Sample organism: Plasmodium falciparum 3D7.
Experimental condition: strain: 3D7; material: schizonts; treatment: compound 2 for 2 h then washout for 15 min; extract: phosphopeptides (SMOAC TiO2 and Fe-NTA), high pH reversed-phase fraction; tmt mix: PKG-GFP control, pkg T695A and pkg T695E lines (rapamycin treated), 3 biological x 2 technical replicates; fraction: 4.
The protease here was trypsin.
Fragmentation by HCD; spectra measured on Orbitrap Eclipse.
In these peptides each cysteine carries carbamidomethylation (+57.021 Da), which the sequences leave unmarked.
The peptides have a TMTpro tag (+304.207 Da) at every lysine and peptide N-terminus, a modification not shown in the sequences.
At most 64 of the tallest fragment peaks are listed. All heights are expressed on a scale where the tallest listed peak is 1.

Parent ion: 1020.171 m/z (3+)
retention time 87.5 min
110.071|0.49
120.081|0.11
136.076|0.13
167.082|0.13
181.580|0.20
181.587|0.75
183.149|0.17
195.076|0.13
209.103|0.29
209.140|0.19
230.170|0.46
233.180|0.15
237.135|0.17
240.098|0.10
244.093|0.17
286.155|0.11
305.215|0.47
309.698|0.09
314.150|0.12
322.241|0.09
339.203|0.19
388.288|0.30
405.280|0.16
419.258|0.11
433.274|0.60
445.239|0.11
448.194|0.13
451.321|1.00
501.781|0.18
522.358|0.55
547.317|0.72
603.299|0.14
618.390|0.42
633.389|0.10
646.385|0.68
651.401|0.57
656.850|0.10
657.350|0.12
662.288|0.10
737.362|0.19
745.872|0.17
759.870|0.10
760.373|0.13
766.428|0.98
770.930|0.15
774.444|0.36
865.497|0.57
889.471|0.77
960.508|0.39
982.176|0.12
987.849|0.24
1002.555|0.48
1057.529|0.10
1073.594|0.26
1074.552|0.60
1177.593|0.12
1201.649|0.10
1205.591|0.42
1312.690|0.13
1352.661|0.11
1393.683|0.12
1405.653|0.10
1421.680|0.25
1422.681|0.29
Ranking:
#1 QNVQDANMFS[+79.9663]PIQQAHVDEAK: confident, 99%
Modified residues: phosphorylation on S10 | Molecular formula: C116[13C]14H207N32[15N]4O44PS | Calculated monoisotopic mass: 3057.4876 Da | Backbone bonds with an ion: 17 of 20 | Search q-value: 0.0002 | Source protein: DNA-directed RNA polymerase subunit (PF3D7_0318200, O77375) | Location: 2416-2436 | Organism: Plasmodium falciparum | Observed mass: 3057.491 Da
Labelled peaks: {"110.071": "immonium H", "120.081": "immonium F", "209.103": "internal-AH", "209.140": "internal-HV-CO", "237.135": "internal-HV", "244.093": "internal-QD", "305.215": "cleaved tag", "339.203": "internal-PIQ", "405.280": "a1", "433.274": "b1", "451.321": "y1", "501.781": "y6(2+)", "522.358": "y2", "547.317": "b2", "618.390": "a3", "633.389": "y3-H2O", "646.385": "b3", "651.401": "y3", "656.850": "y9-NH3(2+)", "657.350": "y9-NH3(2+) 13C", "766.428": "y4", "774.444": "b4", "865.497": "y5", "889.471": "b5", "960.508": "b6", "1002.555": "y6", "1057.529": "b7-NH3", "1073.594": "y7", "1074.552": "b7", "1177.593": "a8", "1201.649": "y8", "1205.591": "b8", "1312.690": "y9-NH3", "1352.661": "b9", "1421.680": "b10-H3PO4", "1422.681": "b10-H3PO4 13C"}